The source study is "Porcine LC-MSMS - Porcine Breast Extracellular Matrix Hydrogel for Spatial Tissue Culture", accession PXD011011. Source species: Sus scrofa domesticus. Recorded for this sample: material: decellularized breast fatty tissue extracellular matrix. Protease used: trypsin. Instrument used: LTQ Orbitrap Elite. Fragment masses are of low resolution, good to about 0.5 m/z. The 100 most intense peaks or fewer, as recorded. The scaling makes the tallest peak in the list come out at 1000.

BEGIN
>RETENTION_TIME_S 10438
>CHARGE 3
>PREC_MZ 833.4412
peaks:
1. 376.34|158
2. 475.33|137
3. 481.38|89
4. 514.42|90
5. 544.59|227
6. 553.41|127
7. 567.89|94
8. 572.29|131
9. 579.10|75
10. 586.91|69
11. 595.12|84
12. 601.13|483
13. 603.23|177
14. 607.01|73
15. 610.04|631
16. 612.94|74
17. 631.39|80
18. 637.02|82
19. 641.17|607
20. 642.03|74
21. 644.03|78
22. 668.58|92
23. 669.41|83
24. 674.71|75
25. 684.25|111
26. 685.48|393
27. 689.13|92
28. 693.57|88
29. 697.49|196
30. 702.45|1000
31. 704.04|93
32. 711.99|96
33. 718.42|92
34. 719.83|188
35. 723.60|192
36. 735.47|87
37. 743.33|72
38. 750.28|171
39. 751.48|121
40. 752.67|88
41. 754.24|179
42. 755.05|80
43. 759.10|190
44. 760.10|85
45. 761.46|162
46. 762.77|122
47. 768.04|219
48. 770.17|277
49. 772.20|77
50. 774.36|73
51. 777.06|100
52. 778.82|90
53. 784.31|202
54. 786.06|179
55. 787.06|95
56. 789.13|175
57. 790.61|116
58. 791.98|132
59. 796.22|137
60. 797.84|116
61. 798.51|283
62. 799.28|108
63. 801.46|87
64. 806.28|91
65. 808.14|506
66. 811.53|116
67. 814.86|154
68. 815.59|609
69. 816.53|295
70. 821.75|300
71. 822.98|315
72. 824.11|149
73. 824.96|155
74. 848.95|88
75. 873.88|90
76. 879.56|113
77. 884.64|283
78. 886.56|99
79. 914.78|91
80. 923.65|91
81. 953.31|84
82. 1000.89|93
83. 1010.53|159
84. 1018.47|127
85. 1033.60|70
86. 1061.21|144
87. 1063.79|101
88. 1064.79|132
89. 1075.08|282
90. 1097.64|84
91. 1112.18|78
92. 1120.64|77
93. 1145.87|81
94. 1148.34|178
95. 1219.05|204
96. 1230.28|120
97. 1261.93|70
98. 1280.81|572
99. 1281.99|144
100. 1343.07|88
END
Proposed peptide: unknown
Neutral mass: 2497.302 Da